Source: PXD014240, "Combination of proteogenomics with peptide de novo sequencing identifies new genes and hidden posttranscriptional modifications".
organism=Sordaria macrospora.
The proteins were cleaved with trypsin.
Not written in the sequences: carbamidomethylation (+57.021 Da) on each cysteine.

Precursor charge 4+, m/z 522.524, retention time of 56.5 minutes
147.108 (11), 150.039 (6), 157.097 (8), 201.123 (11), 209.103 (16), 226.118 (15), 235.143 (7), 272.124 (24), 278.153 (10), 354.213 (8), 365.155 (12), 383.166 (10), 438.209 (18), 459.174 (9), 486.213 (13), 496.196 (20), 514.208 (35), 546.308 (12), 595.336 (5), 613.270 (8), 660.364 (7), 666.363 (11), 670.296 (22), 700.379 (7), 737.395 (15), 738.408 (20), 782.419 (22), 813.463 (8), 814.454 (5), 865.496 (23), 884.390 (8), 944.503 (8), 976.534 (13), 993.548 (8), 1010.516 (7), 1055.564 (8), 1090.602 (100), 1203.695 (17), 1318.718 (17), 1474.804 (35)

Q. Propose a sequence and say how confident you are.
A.
1. AHSSMVGVDLPQKAAGFLMK [high]

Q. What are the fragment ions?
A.
  1090.602 y10
  514.208 b5
  1474.804 y14
  272.124 GVD internal
  865.496 y8
  670.296 b7
  496.196 b5-18
  1203.695 y11
  1318.718 y12
  209.103 b2
  737.395 y7
  226.118 PQ internal
  486.213 a5
  976.534 y9-17
  365.155 b4-18
  666.363 y6
  278.153 y2
  383.166 b4
  884.390 b9
  993.548 y9
  354.213 PQK internal
  157.097 VG internal
  613.270 b6
  700.379 y13-18(2+)

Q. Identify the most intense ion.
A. Ion y10 is the peak at m/z 1090.602: the last 10 residues (PQKAAGFLMK), charge 1+.

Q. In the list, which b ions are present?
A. b2, b4, b5, b6, b7 and b9.